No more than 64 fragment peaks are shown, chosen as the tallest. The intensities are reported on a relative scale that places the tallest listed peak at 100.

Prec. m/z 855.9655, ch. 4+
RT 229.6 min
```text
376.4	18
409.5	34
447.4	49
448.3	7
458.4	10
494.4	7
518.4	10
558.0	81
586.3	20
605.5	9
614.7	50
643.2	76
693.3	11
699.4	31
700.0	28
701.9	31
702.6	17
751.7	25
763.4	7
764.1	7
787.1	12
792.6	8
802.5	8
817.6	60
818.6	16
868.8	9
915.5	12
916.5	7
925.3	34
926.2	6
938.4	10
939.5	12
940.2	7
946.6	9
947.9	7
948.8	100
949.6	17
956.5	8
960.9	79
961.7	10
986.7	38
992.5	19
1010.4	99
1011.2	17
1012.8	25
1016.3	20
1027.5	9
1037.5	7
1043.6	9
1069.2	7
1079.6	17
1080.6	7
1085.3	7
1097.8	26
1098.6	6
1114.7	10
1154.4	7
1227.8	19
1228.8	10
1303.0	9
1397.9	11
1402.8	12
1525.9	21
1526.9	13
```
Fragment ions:
376.4 → y1
447.4 → y2
518.4 → y3
605.5 → y4
817.6 → y6
409.5 → y6(2+)
946.6 → y7
1402.8 → y11
701.9 → y11(2+)
751.7 → y12(2+)
787.1 → y13(2+)
948.8 → y16(2+)
1012.8 → y17(2+)
1069.2 → y18(2+)
1097.8 → y19(2+)
1154.4 → y20(2+)
802.5 → b5
915.5 → b6
458.4 → b6(2+)
1043.6 → b7
1114.7 → b8
558.0 → b8(2+)
1227.8 → b9
643.2 → b10(2+)
1397.9 → b11
1525.9 → b12
868.8 → b14(2+)
925.3 → b15(2+)
960.9 → b16(2+)
1010.4 → b17(2+)
1303.0 → b22(2+)
448.3 → y2 M+1
818.6 → y6 M+1
916.5 → b6 M+1
1228.8 → b9 M+1
1526.9 → b12 M+1
ID: [TMT6plex]-GC[Carbamidomethyl]VQQLQAIGLQPLLAVPTEEEPDSAAK[TMT6plex], probability 0.99
Molecular formula: C144[13C]8H252N36[15N]2O48S | Matched intensity: 70% | Taxon: Rattus norvegicus | Observed mass: 3419.833 Da

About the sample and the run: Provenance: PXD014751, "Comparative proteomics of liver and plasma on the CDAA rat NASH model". The sample analysed here came from Rattus norvegicus. Sample details: strain: Han Wistar (RjHan:WI); time: 12 weeks on diet; diet: CDAA and CSAA animals mixed in one TMT plex. The sample was digested using trypsin. Fragmentation: CID; instrument: Orbitrap Fusion Lumos. Low-resolution MS/MS; allow 0.5 m/z on fragment masses.